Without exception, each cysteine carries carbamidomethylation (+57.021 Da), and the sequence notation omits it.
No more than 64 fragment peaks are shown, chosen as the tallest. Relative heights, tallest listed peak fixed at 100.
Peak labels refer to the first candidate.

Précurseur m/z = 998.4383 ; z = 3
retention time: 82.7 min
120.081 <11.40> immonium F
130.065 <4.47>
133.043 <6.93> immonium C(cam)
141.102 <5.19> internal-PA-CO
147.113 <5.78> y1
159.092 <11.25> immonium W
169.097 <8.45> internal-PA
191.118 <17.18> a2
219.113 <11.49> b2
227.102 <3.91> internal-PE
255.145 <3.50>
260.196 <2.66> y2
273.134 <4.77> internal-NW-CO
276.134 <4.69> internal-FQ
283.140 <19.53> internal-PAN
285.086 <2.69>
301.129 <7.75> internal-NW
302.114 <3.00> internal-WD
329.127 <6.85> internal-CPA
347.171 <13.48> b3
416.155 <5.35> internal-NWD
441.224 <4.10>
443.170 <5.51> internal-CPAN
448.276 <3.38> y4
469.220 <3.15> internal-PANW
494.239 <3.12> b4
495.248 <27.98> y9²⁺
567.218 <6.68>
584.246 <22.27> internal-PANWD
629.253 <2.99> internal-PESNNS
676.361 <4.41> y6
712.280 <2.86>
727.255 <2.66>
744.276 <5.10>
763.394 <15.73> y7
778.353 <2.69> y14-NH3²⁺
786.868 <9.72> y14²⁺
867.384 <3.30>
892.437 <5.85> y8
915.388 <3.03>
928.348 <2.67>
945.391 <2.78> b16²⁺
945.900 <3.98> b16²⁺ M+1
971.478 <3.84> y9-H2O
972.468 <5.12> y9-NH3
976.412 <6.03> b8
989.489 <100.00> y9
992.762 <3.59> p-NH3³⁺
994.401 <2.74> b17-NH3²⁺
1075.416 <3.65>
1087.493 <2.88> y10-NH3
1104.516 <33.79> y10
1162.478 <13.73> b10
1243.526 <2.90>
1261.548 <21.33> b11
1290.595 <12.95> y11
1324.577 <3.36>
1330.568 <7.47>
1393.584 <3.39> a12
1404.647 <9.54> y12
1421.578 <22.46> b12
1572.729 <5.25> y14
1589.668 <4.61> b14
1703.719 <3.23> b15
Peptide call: AFQFTDEHGEVCPANWDPESNNSTIK (prob. 0.99)
Modifications: only the fixed ones
Bonds covered: 17 of 25
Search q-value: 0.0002
Source protein: thioredoxin-dependent peroxiredoxin (A0A0F7SNG0)
Measured neutral mass: 2992.293 Da
Order taken from the database: A1-F2, T5-H8, G9-E10, P13-A14, S23-T24

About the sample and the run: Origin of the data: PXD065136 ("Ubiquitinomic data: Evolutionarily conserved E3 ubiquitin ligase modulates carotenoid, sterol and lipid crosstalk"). The sample is from Phaffia rhodozyma. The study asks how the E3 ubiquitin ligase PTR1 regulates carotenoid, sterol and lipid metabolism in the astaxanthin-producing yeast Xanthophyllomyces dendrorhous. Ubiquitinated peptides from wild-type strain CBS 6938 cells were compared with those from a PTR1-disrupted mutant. Sample details: strain: CBS 6938; material: cells; time: 12 h culture; extract: K-ε-GG ubiquitin remnant peptide enrichment. The digestion used trypsin. Setup: Q Exactive HF-X, HCD.